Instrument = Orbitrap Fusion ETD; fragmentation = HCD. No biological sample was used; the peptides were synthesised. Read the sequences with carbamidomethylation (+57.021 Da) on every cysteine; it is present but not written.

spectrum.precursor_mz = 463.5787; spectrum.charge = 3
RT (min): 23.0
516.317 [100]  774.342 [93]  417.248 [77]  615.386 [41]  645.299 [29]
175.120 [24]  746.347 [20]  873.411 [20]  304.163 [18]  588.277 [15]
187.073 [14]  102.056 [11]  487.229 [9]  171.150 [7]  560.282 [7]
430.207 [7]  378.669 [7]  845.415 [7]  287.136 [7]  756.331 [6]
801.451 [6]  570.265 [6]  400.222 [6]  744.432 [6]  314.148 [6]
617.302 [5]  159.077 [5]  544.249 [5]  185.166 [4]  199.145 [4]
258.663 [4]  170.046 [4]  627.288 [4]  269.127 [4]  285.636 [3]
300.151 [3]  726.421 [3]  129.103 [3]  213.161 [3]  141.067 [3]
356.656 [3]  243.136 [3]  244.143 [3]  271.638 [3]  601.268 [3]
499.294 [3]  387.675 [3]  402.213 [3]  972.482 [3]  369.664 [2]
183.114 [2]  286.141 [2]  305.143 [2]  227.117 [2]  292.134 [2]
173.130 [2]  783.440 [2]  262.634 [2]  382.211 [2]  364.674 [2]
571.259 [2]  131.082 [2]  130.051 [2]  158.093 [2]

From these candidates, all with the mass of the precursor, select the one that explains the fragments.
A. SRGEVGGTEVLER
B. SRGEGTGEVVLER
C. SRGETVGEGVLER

B
Matched fragment ions of the b and y series: 10 for A, 17 for B and 9 for C.

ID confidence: 99%
Fragment annotation: 175.120 -> y1, 304.163 -> y2, 417.248 -> y3, 516.317 -> y4, 258.663 -> y4 2+, 615.386 -> y5, 744.432 -> y6, 801.451 -> y7, 244.143 -> b2, 430.207 -> b4, 487.229 -> b5, 588.277 -> b6, 645.299 -> b7, 774.342 -> b8, 387.675 -> b8 2+, 873.411 -> b9, 972.482 -> b10, 158.093 -> y1-NH3, 287.136 -> y2-NH3, 400.222 -> y3-NH3, 499.294 -> y4-NH3, 726.421 -> y6-H2O, 783.440 -> y7-H2O, 227.117 -> b2-NH3, 570.265 -> b6-H2O, 285.636 -> b6-H2O 2+, 627.288 -> b7-H2O, 314.148 -> b7-H2O 2+, 756.331 -> b8-H2O, 378.669 -> b8-H2O 2+, 402.213 -> a4, 560.282 -> a6, 617.302 -> a7, 746.347 -> a8, 845.415 -> a9, 131.082 -> GT-CO internal, 141.067 -> GT-H2O internal, 159.077 -> GT internal, 171.150 -> VV-CO internal, 185.166 -> VL-CO internal, 187.073 -> GE internal, 199.145 -> VV internal, 213.161 -> VL internal, 243.136 -> LE internal, 286.141 -> GEV internal, 102.056 -> imm. E, 571.259 -> b6-H2O isotope